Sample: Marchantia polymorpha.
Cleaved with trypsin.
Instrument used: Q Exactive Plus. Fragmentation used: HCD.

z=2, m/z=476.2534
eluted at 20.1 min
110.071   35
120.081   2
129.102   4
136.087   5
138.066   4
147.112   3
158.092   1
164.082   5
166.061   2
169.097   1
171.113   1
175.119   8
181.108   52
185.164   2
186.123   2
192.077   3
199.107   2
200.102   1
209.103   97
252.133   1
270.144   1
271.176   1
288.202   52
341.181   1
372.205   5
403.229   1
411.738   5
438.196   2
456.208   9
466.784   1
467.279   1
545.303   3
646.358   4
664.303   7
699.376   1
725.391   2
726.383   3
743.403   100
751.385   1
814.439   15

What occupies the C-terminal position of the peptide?
That is arginine (R).

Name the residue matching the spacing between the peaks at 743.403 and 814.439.
Taking the difference yields 71.036, in agreement with alanine (A), residue mass 71.037.

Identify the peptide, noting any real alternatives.
HAPTAADLR
Assignment confidence: high, 99%
Also possible: none in contention

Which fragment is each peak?
110.071	imm H
158.092	y1-17
169.097	internal-AP
171.113	internal-PT-28
175.119	y1
181.108	a2
199.107	internal-PT
209.103	b2
252.133	internal-APT-18
270.144	internal-APT
271.176	y2-17
288.202	y2
341.181	internal-APTA
372.205	y7^2
403.229	y3
456.208	internal-PTAAD
545.303	y5
664.303	b7
725.391	y7-18
726.383	y7-17
743.403	y7
814.439	y8

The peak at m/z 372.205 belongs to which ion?
That peak, m/z 372.205, is y7^2: the last 7 residues (PTAADLR), charge 2+.

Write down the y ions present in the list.
y1, y2, y3, y5, y7 and y8.